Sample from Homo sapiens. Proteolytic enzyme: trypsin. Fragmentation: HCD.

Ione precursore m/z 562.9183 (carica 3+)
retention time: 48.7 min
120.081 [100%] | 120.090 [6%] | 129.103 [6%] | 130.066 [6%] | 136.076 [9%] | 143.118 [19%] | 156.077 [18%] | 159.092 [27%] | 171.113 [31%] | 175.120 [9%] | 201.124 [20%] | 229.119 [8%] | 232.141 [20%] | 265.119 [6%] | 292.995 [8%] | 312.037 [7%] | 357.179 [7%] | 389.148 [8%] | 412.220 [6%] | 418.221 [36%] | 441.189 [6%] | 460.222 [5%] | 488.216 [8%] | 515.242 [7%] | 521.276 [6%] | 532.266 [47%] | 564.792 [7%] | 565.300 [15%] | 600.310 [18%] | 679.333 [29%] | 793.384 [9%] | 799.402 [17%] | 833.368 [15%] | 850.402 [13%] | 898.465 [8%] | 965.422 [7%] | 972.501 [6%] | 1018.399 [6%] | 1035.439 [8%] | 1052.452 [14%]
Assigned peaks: {"y1 +R": 175.120, "y2 +G": 232.141, "y3 +W": 418.221, "y4 +N": 532.266, "y5 +F": 679.333, "y6 +N": 793.384, "y7 +G": 850.402, "y8 +D": 965.422, "y9 +S": 1052.452, "b2 +VA": 171.113, "b4 +AD": 357.179, "b5 +M": 488.216, "y4-17": 515.242, "y7-17": 833.368, "y9-17": 1035.439, "a2": 143.118, "a5": 460.222, "int(AADM)": 389.148, "imm(F)": 120.081, "imm(W)": 159.092}
Interpretation: VAADMFSDGNFNWGR - 0.99
PTMs: none; Elemental formula: C74H103N21O23S; Monoisotopic mass: 1685.7256 Da; Share of listed intensity explained: 69%; Backbone bonds with an ion: 12 of 14; Taxon: Homo sapiens; Stretches of unproven order: V1-A2, A3-D4